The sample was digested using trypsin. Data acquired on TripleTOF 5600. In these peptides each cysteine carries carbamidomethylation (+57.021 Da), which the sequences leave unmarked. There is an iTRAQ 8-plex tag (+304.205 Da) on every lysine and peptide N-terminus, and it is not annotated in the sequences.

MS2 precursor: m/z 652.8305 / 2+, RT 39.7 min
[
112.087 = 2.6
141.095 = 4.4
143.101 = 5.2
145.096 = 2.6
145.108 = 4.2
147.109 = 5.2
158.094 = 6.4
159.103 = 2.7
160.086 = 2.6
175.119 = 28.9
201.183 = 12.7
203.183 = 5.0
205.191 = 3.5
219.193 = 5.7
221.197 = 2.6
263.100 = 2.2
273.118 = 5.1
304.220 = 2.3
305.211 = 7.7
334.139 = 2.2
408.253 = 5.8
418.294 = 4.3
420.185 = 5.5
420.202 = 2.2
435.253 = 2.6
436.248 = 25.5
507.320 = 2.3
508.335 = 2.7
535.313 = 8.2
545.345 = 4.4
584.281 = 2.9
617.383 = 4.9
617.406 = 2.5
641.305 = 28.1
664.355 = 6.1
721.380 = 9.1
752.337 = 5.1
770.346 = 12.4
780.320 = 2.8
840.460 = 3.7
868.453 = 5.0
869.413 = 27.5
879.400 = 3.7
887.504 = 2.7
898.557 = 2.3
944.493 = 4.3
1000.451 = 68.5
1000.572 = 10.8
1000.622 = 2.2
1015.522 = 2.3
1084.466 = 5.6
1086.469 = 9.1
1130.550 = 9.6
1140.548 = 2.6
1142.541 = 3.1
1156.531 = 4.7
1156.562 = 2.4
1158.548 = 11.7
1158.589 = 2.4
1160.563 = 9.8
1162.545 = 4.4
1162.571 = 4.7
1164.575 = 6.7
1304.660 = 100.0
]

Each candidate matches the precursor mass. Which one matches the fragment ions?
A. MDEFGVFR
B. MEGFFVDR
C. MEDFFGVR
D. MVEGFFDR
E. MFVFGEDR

MVEGFFDR, labeled D. Tally of matched b and y ions: 4 for A, 5 for B, 4 for C, 12 for D and 5 for E.

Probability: 0.99
Ion assignments: y1 +R 175.119, y4 +FFD 584.281, y5 +G 641.305, y6 +E 770.346, y7 +V 869.413, b1 +M 436.248, b2 +V 535.313, b3 +E 664.355, b4 +G 721.380, b5 +F 868.453, b6 +F 1015.522, b7 +D 1130.550, y1-NH3 158.094, y2-NH3 273.118, y3-NH3 420.185, y6-H2O 752.337, a1 408.253, a2 507.320, a5 840.460, p 1304.660, EGF internal 334.139, imm. R-NH3 112.087, cleaved tag 305.211